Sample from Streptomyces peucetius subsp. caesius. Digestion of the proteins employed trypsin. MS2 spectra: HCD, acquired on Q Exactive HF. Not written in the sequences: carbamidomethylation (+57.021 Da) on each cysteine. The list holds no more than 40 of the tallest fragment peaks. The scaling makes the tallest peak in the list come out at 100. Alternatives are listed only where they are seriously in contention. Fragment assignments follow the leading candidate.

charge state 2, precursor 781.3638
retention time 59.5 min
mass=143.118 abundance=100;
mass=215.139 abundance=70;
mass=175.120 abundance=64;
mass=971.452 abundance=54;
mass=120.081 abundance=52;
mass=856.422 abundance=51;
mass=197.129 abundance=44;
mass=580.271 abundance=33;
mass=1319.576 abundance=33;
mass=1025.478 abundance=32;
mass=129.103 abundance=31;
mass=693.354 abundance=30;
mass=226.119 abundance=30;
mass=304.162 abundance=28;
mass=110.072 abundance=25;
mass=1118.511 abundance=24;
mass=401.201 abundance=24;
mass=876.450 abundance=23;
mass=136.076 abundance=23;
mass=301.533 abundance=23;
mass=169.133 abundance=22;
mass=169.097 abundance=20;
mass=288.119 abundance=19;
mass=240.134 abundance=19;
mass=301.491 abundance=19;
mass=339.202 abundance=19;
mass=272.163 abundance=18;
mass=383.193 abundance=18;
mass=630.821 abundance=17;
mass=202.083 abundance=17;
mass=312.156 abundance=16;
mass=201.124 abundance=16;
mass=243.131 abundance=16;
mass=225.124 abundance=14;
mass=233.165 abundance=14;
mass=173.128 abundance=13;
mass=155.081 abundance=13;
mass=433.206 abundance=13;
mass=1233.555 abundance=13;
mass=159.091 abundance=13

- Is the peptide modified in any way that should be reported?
  No reportable modification.

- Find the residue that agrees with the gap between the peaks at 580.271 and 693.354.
  The step is 113.083; leucine or isoleucine (L/I) has residue mass 113.084 and matches it.

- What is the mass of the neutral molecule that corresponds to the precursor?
  Result 1560.713 Da; calc: (m/z − 1.00728) × 2.

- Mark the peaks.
  y1 175.120, y2 304.162, y3 433.206, y4 580.271, y5 693.354, y6 856.422, y7 971.452, y8 1118.511, y10 1319.576, b2 243.131, b2-H2O 225.124, b3-H2O 312.156, a2 215.139, internal-LS-CO 173.128, internal-LS 201.124, internal-SN 202.083, imm. F 120.081, imm. Y 136.076

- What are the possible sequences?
  1) ELSNFDYLFEER | 0.99

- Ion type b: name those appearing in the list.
  b2.

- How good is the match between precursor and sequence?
  m/z (calc) = 781.3621; error = +2.2 ppm.

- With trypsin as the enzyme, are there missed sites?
  No missed cleavages.